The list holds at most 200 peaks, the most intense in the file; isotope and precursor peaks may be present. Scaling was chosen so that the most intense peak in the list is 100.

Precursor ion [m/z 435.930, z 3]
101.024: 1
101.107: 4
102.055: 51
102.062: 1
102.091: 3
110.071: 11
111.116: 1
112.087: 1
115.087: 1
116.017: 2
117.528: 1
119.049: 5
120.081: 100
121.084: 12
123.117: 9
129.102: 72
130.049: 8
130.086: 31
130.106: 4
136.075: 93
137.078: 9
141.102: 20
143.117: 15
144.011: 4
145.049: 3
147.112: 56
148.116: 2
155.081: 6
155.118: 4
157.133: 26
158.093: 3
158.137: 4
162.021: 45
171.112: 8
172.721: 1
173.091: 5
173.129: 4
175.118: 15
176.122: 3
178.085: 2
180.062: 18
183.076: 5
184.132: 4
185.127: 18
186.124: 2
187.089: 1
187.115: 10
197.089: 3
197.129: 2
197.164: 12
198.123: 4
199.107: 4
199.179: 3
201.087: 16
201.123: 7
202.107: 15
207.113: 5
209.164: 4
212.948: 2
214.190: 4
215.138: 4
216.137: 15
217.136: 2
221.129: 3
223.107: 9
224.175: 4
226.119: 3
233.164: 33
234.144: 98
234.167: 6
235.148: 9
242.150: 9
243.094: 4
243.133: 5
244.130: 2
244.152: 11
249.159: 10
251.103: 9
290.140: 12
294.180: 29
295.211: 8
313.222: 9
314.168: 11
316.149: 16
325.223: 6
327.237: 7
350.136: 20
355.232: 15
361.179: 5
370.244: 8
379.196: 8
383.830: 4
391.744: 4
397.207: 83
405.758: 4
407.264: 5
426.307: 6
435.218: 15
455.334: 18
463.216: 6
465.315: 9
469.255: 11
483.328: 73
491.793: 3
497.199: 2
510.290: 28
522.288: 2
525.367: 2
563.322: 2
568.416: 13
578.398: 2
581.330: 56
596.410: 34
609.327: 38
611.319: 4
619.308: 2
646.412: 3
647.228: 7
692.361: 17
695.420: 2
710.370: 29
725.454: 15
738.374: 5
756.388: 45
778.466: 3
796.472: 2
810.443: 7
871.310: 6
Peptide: unidentified

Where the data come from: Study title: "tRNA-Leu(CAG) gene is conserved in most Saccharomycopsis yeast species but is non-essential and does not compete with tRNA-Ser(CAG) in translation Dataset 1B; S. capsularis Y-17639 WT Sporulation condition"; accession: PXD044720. The biological source of the sample is Saccharomycopsis capsularis. Sample details: strain: Y-17639; genotype: wild type; material: cells; medium: YM agar; time: 24 days; condition: sporulation. The digesting enzyme was trypsin. The instrument in this experiment was Q Exactive. The peak lists were processed by MaxQuant, which moves fragments of known charge to their 1+ m/z.